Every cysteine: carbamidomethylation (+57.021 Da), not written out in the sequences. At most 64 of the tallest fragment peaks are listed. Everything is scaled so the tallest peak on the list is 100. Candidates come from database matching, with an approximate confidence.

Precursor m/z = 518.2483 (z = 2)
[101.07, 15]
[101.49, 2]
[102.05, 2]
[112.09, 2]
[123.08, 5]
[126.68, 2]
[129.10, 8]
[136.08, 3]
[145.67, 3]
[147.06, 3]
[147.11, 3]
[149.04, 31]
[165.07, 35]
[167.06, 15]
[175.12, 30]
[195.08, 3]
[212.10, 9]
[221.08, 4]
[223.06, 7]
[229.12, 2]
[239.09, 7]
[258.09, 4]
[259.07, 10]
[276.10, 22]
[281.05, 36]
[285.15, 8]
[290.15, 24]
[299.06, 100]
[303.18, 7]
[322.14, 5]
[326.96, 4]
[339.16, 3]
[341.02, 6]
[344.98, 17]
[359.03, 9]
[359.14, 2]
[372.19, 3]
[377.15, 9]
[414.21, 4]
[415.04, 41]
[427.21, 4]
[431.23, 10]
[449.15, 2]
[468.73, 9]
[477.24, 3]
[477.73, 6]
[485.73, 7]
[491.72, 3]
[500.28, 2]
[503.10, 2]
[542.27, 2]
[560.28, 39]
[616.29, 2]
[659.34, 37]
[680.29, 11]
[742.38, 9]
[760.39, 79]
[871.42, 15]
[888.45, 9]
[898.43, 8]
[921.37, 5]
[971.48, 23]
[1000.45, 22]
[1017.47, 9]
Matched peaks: 101.07 -> imm(Q), 102.05 -> imm(E), 112.09 -> imm(R-NH3), 175.12 -> y1, 212.10 -> b2-CH4SO, 258.09 -> b2-H2O, 259.07 -> b2-NH3, 276.10 -> b2, 303.18 -> y2, 359.14 -> b3-H2O, 372.19 -> y6-NH3^2, 377.15 -> b3, 414.21 -> y3-NH3, 431.23 -> y3, 542.27 -> y4-H2O, 560.28 -> y4, 659.34 -> y5, 742.38 -> y6-H2O, 760.39 -> y6, 871.42 -> y7-NH3, 888.45 -> y7
Rank 1: M[Oxidation]QTVEQQR
Chance of being right: 99%
Competing matches: nothing close
Modifications: oxidation on M1
Chemical formula: C40H70N14O16S
Calculated monoisotopic mass: 1034.4815 Da
Error: +0.5 ppm
Measured neutral mass: 1034.482 Da

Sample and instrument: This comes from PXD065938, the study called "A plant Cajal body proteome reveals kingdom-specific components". The specimen is from Nicotiana benthamiana. The sample: material: leaf nuclear fractions and isolated Cajal bodies; extract: fluorescence-activated sorted nuclei and particles, crosslink reversed; method: label-free, Orbitrap Exploris 480, top20 HCD; pooled peak list. The protease used was trypsin. Fragments with a clear isotope pattern were recalculated as singly charged ions.